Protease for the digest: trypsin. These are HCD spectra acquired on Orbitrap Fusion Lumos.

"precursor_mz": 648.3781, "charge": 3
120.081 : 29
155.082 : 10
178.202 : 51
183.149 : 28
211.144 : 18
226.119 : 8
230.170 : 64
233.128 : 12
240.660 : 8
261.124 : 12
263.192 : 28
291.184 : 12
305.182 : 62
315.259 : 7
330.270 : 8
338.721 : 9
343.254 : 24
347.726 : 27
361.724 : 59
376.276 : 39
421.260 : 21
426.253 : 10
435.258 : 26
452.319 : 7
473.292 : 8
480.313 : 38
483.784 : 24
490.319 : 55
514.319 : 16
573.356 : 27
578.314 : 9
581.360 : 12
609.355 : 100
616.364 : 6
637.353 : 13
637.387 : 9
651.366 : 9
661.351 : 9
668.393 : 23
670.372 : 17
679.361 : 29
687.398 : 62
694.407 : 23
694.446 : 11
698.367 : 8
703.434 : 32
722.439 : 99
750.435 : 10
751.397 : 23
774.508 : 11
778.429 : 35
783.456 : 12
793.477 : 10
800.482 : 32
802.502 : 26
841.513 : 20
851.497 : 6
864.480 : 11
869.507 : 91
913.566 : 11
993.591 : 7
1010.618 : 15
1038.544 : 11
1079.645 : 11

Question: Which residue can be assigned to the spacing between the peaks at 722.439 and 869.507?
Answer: The gap is 147.068, which matches phenylalanine (F), residue mass 147.068.

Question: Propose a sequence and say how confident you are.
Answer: [TMT6plex]-IHELFPLLNM[Oxidation]NK[TMT6plex], 0.99

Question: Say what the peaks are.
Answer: {"imm. F": 120.08, "int PL-CO": 183.15, "int PL": 211.14, "intact tag": 230.17, "b2++": 240.66, "b3++": 305.18, "a1": 315.26, "b1": 343.25, "b4++": 361.72, "y1": 376.28, "b5-H2O++": 426.25, "b5++": 435.26, "a2": 452.32, "y2-NH3": 473.29, "b2": 480.31, "b6++": 483.78, "y2": 490.32, "y3-CH4SO": 573.36, "a3": 581.36, "b3": 609.36, "y3": 637.35, "y4-CH4SO": 687.40, "a4": 694.45, "b4": 722.44, "y4": 751.40, "y5-CH4SO": 800.48, "a5": 841.51, "b5-H2O": 851.50, "y5": 864.48, "b5": 869.51, "y6-CH4SO": 913.57, "y7-CH4SO": 1010.62, "b7": 1079.65}
Probable co-eluting peptide: [TMT6plex]-SFNTVPYIVGFNK[TMT6plex] (3+, m/z 648.71): b3 578.31, y3 637.39, b4 679.36, y4 694.41, b5 778.43, y5 793.48, b7 1038.54